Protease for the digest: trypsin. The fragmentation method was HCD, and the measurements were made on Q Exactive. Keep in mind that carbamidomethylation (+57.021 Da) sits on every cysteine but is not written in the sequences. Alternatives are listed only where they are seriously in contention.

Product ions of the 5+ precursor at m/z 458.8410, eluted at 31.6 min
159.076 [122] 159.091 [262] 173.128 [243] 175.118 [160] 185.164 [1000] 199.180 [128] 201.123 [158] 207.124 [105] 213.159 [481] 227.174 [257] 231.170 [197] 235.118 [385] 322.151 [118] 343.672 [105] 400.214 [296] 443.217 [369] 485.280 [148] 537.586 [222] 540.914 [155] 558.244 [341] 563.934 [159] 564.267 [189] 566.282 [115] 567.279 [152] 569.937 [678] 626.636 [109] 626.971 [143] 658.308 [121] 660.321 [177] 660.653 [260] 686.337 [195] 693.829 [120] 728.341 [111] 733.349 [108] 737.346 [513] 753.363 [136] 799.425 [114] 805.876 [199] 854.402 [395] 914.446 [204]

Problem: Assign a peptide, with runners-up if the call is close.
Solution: VLVTGLPHSASWQDLKDHMR
Certainty: 99%
Also possible: n/a

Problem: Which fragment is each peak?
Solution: 175.118: y1, 443.217: y3, 558.244: y4, 686.337: y5, 343.672: y5^2, 799.425: y6, 400.214: y6^2, 914.446: y7, 658.308: y10^2, 693.829: y11^2, 737.346: y12^2, 805.876: y13^2, 537.586: y13^3, 854.402: y14^2, 569.937: y14^3, 626.636: y16^3, 660.321: y17^3, 213.159: b2, 728.341: y12-H2O^2, 185.164: a2, 159.076: int(TG), 173.128: int(VT-CO), 201.123: int(VT), 207.124: int(PH-CO), 235.118: int(PH), 322.151: int(PHS), 159.091: imm. W, 626.971: y16^3+i, 660.653: y17^3+i